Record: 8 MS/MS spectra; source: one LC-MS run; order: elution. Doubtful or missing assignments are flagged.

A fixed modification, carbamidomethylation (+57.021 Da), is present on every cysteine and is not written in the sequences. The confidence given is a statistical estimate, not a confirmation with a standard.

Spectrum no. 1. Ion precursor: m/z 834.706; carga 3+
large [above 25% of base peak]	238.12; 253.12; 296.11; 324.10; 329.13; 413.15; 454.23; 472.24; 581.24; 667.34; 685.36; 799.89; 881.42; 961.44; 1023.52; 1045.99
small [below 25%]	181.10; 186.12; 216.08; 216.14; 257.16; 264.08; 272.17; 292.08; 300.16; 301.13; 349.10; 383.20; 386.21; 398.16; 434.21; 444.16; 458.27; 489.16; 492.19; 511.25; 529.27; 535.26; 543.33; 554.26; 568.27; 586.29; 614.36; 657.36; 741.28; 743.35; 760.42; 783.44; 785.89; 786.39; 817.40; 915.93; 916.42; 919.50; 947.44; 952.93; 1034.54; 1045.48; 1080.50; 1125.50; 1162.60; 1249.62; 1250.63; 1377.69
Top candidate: SKLESTTVNDHESGIYCPACYA, 90%
Matched intensity: 41%
Protein's organism: Nematostella vectensis
Specificity: one end was not made by the enzyme
What each peak is: 253.12 y2; 413.15 y3; 581.24 y5; 741.28 y6; 216.14 b2; 458.27 b4; 743.35 b14++; 799.89 b15++; 881.42 b16++; 961.44 b17++; 1045.48 b19++; 1125.50 b20++; 472.24 b9-NH3++; 529.27 b10-H2O++; 329.13 int CPA; 489.16 int CPAC; 492.19 int YCPA; 1045.99 b19++ isotope

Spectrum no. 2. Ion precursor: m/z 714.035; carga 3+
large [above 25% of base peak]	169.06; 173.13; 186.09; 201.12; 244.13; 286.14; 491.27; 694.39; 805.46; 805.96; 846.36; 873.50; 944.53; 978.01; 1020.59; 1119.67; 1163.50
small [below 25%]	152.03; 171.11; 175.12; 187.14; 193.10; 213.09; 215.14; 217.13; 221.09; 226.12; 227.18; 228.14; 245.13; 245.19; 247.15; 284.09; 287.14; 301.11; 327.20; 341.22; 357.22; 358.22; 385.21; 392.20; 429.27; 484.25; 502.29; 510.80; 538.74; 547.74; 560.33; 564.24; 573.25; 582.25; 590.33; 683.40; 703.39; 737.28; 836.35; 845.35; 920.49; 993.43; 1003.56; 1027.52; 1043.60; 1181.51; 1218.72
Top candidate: GQDDDPFFVVPTKPLPPDR, 99%
Matched intensity: 46%
Specificity: one end was not made by the enzyme
What each peak is: 175.12 y1; 484.25 y4; 694.39 y6; 1020.59 y9; 510.80 y9++; 1119.67 y10; 560.33 y10++; 1218.72 y11; 683.40 y12++; 805.46 y14++; 920.49 y16++; 978.01 y17++; 186.09 b2; 301.11 b3; 1003.56 y9-NH3; 502.29 y9-NH3++; 169.06 b2-NH3; 284.09 b3-NH3; 327.20 int PTK; 392.20 int PFF; 491.27 int PFFV; 590.33 int PFFVV; 805.96 y14++ isotope

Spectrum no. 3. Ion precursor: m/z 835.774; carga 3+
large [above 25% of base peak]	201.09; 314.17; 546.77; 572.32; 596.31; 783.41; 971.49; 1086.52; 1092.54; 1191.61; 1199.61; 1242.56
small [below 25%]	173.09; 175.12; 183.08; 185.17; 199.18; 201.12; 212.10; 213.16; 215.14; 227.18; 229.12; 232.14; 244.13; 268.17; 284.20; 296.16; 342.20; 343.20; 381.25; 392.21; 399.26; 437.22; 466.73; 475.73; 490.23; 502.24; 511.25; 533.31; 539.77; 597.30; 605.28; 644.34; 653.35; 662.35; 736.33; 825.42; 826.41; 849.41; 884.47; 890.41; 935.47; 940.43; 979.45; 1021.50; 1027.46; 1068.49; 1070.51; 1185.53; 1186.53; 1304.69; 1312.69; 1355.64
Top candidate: IAHDPSDITAAVILDSTPNPGSVGR at M+2, 99%
Matched intensity: 63%
What each peak is: 175.12 y1; 232.14 y2; 572.32 y6; 783.41 y8; 392.21 y8++; 884.47 y9; 971.49 y10; 1086.52 y11; 1199.61 y12; 1312.69 y13; 437.22 b4; 736.33 b7; 849.41 b8; 475.73 b9++; 1021.50 b10; 511.25 b10++; 1092.54 b11; 546.77 b11++; 1191.61 b12; 596.31 b12++; 1304.69 b13; 466.73 b9-H2O++; 502.24 b10-H2O++; 173.09 int TA; 185.17 int VI-CO; 199.18 int IL-CO; 201.12 int DI-CO; 212.10 int PN; 213.16 int VI; 215.14 int IT; 227.18 int IL; 229.12 int DI; 244.13 int TAA; 284.20 int AVI; 342.20 int ILD; 343.20 int TAAV

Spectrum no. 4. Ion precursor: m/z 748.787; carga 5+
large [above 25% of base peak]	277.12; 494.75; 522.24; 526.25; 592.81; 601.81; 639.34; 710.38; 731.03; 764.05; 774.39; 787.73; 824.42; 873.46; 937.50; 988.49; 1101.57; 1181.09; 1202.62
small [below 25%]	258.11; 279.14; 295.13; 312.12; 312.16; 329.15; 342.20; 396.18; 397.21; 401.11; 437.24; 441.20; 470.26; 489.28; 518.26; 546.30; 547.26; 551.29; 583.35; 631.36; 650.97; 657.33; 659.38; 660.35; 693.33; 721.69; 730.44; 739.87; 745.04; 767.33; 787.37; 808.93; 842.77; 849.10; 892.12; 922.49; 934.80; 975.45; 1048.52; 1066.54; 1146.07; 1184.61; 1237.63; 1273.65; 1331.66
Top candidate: KHEAFESDLAAHQDRVDQIVAIAQELNALEYSK at M+1, 85%; else anything else, 15%
Matched intensity: 38%
What each peak is: 397.21 y3; 526.25 y4; 639.34 y5; 710.38 y6; 824.42 y7; 937.50 y8; 1066.54 y9; 693.33 b18+++; 731.03 b19+++; 764.05 b20+++; 1181.09 b21++; 787.73 b21+++; 1237.63 b22++; 849.10 b23+++; 934.80 b25+++; 329.15 int AQE

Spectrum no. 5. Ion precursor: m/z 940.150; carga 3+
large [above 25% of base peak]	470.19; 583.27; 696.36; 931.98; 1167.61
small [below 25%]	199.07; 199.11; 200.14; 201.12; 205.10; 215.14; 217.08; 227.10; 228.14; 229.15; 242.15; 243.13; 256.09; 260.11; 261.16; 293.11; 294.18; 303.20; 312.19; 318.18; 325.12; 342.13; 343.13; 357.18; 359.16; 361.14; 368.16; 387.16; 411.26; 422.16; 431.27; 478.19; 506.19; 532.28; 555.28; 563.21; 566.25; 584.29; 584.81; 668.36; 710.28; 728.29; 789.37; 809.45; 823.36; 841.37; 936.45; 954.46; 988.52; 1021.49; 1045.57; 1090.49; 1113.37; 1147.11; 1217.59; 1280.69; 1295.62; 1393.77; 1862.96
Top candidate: DTGSYGFLLPEDQIIPTGHETLEGVK at M+2, 90%
Matched intensity: 75%
Protein's organism: Nematostella vectensis
What each peak is: 303.20 y3; 1167.61 y11; 1280.69 y12; 1393.77 y13; 1862.96 y17; 931.98 y17++; 988.52 y18++; 1147.11 y21++; 217.08 b2; 361.14 b4; 728.29 b7; 841.37 b8; 954.46 b9; 1021.49 b19++; 229.15 y2-NH3; 199.07 b2-H2O; 256.09 b3-H2O; 343.13 b4-H2O; 506.19 b5-H2O; 563.21 b6-H2O; 710.28 b7-H2O; 823.36 b8-H2O; 936.45 b9-H2O; 199.11 int PT; 205.10 int GF; 215.14 int TL; 227.10 int PE; 242.15 int QI; 243.13 int LE; 261.16 int FL; 294.18 int IPT-H2O; 312.19 int IPT; 318.18 int GFL; 342.13 int PED; 357.18 int DQI; 368.16 int YGF; 431.27 int GFLL; 470.19 int PEDQ; 583.27 int PEDQI; 696.36 int PEDQII

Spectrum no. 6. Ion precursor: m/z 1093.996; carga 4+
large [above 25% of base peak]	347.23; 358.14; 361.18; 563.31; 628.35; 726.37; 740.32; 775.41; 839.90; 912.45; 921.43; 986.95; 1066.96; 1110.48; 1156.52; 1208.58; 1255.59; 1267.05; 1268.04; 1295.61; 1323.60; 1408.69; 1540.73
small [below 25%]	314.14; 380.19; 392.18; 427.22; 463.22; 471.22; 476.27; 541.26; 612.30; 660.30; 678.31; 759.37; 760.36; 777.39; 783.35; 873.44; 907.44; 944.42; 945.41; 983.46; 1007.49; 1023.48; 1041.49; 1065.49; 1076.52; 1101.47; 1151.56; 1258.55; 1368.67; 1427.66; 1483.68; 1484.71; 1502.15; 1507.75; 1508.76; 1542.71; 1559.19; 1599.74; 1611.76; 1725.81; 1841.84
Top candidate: LEHSSADSRPGQGENLYMCSPSEINAGDIVDEWYSEISK at M+2, 65%; else LEHSSADSRPGQGENLYMCSPSEIN(+0.98)AGDIVDEWYSEISK at M+1, 35%
The 1 Da shift has two readings: isotope or deamidation.
Protein's organism: Nematostella vectensis
What each peak is, assuming the first: 347.23 y3; 476.27 y4; 563.31 y5; 726.37 y6; 912.45 y7; 1041.49 y8; 1156.52 y9; 1255.59 y10; 1368.67 y11; 1540.73 y13; 1611.76 y14; 1725.81 y15; 1076.52 y19++; 380.19 b3; 740.32 b7; 983.46 b9; 783.35 b15++; 839.90 b16++; 1841.84 b17; 921.43 b17++; 986.95 b18++; 1066.96 b19++; 1110.48 b20++; 1267.05 b23++; 1323.60 b24++; 944.42 b26+++; 1502.15 b28++; 1023.48 y8-H2O; 1101.47 b20-H2O++; 314.14 int PSE; 358.14 int NAGD; 427.22 int PSEI; 541.26 int PSEIN; 612.30 int PSEINA

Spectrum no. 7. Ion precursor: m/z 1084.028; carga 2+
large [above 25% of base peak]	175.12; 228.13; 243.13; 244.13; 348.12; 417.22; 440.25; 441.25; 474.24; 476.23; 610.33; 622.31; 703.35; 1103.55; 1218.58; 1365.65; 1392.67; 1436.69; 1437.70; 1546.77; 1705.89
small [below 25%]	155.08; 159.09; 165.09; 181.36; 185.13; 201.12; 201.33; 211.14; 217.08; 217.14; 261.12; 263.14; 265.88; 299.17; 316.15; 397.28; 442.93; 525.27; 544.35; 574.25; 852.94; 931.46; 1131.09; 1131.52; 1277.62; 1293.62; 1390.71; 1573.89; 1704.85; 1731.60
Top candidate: LNLNSGMAFDATDINIWDR at M+1, 95%
Matched intensity: 38%
Protein's organism: Nematostella vectensis
What each peak is: 175.12 y1; 476.23 y3; 703.35 y5; 931.46 y7; 1103.55 y9; 1218.58 y10; 1365.65 y11; 1436.69 y12; 228.13 b2; 525.27 b5-NH3; 159.09 imm. W; 1437.70 y12 isotope

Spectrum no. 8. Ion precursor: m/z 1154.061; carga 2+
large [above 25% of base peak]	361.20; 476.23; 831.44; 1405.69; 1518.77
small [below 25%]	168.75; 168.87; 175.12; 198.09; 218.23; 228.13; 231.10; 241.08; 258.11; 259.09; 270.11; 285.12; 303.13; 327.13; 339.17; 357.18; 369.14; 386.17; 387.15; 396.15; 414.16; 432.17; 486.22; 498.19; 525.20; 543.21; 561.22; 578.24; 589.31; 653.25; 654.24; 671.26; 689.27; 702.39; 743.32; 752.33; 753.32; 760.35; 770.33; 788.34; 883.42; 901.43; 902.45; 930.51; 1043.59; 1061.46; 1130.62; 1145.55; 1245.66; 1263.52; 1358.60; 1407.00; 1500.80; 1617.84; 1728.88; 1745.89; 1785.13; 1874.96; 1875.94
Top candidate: SGGTEEQVLCDSIVELIDWR at M+1, 99%
Matched intensity: 89%
Protein's organism: Nematostella vectensis
What each peak is: 175.12 y1; 361.20 y2; 476.23 y3; 589.31 y4; 702.39 y5; 831.44 y6; 930.51 y7; 1043.59 y8; 1130.62 y9; 1245.66 y10; 1405.69 y11; 1518.77 y12; 1617.84 y13; 1745.89 y14; 303.13 b4; 432.17 b5; 561.22 b6; 689.27 b7; 788.34 b8; 901.43 b9; 1061.46 b10; 1263.52 b12; 1728.88 y14-NH3; 285.12 b4-H2O; 414.16 b5-H2O; 543.21 b6-H2O; 671.26 b7-H2O; 770.33 b8-H2O; 883.42 b9-H2O; 1358.60 b13-H2O; 760.35 a8; 228.13 int QV; 231.10 int TE; 241.08 int EE-H2O; 258.11 int EQ; 259.09 int EE; 339.17 int EQV-H2O; 357.18 int EQV; 369.14 int EEQ-H2O; 387.15 int EEQ; 486.22 int EEQV

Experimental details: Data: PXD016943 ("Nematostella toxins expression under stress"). organism=Nematostella vectensis. The study asks how abiotic stress affects venom (toxin) production in the sea anemone Nematostella vectensis from populations along a latitudinal cline. For proteomics, female polyps from a Massachusetts and a North Carolina population were exposed to a combined stress (heat, salinity, UV) or kept at control conditions, and their proteomes were compared by label-free quantification, with control and stress samples run in pairs and technical triplicates. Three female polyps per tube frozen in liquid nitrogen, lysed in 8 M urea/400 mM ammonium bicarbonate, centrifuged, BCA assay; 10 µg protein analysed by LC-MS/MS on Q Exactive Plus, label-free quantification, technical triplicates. Conditions of this sample: material: whole polyps (3 females pooled); strain: North Carolina population; treatment: control (20 °C, normal conditions). Enzymatic digestion was performed using trypsin. The fragmentation method was HCD.